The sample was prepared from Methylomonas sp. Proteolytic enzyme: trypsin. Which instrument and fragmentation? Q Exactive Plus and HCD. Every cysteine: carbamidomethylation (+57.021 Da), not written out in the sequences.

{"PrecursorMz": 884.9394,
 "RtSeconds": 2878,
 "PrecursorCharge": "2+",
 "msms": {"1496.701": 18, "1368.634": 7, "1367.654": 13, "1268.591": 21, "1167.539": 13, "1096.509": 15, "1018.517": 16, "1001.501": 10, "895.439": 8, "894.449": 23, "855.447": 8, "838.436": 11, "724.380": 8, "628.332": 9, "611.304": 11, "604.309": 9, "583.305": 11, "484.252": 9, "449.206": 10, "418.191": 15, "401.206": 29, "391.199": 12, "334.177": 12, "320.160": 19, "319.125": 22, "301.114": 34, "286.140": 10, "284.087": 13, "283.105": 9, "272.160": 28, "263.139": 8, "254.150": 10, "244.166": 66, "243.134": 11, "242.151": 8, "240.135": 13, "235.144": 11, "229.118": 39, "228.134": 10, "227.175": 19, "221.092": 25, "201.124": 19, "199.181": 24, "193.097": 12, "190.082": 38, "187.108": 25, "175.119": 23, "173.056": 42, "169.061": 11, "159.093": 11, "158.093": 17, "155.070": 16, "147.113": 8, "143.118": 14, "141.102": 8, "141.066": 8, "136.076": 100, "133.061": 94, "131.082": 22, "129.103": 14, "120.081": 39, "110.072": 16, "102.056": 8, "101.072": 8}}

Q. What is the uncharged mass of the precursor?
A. The neutral mass is 1767.864 Da, from (m/z − 1.00728) × 2.

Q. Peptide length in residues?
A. Residues: 16.

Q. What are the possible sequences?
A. LLENSALNYIGYVEGN - 0.99

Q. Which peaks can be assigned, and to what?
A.
  102.06 immonium E
  133.06 y1
  136.08 immonium Y
  173.06 y2-NH3
  190.08 y2
  199.18 a2
  227.18 b2
  254.15 internal SAL-H2O
  272.16 internal SAL
  286.14 internal VEG
  301.11 y3-H2O
  319.13 y3
  320.16 internal GYV
  334.18 internal YIG
  391.20 internal LNY
  418.19 y4
  449.21 internal GYVE
  611.30 b6-NH3
  628.33 b6
  838.44 b8-NH3
  1001.50 b9-NH3
  1018.52 b9

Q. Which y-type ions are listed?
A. y1, y2, y3 and y4.

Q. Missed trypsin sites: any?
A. No missed cleavages.